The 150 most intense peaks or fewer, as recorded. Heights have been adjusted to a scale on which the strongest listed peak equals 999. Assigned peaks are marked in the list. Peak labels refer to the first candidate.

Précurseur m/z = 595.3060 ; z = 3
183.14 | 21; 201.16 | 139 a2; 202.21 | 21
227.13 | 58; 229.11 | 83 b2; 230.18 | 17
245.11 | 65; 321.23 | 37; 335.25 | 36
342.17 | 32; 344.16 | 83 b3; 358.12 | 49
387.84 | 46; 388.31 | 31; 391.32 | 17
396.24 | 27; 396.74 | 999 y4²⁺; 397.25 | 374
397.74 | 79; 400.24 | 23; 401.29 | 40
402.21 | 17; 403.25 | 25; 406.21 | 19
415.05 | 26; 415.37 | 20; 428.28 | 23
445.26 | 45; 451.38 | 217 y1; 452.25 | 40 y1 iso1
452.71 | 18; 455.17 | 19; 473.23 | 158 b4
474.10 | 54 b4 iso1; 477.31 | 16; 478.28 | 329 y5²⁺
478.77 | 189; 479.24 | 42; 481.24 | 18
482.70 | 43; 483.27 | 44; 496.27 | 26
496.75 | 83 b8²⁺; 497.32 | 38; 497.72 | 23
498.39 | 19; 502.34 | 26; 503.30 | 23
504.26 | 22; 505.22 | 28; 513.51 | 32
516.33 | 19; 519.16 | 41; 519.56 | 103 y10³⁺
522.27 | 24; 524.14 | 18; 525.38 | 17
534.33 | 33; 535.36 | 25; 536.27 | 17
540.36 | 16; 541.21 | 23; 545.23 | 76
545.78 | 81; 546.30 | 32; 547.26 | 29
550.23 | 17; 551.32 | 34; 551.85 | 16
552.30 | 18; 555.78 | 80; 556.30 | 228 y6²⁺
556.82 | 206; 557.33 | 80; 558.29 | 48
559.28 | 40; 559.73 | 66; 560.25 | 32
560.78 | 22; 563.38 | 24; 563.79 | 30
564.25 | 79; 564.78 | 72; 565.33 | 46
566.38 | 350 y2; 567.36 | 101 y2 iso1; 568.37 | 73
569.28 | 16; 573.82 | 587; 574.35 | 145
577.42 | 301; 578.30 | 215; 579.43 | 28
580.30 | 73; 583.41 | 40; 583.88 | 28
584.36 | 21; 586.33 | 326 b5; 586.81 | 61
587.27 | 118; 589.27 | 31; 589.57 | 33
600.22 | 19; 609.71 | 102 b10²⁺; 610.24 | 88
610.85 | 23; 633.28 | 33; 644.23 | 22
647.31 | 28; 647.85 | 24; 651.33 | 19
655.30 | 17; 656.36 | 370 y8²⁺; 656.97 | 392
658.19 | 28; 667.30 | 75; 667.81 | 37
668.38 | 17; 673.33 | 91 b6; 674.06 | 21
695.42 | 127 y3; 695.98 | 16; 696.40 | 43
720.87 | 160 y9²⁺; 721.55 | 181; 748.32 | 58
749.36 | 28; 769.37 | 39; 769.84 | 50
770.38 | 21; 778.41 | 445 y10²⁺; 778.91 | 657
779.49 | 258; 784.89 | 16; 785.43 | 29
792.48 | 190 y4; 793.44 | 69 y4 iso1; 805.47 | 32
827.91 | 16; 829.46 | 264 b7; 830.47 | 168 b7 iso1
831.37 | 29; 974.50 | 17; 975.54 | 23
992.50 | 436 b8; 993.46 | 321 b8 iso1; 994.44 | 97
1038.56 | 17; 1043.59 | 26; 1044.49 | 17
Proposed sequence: DLDELSRYPEDK[TMTpro], probability 99%
Modified residues: a TMTpro tag on K12; Theoretical neutral mass: 1782.8960 Da; Precursor error: +0.1 ppm; Share of listed intensity explained: 45%; Bonds covered: 10 of 11; Species: Homo sapiens; Neutral mass: 1782.896 Da

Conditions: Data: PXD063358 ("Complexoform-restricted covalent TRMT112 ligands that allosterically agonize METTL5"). Taxon: Homo sapiens. The sample: strain: Ramos; material: cells; extract: streptavidin enrichment of probe-labelled proteins (protein-directed ABPP); method: TMT multiplex, MS3, Orbitrap; multiplexed conditions: DMSO or competitors FWG-1A, FWG-1B, FWG-2A, FWG-2B (50 µM, 3 h) followed by alkyne probes FWG-3A, FWG-3B, FWG-4A, FWG-4B (10 µM, 1 h); fraction: 03. The proteins underwent trypsin digestion. MS/MS fragmentation: CID. MS2 resolution: low (0.5 m/z tolerance).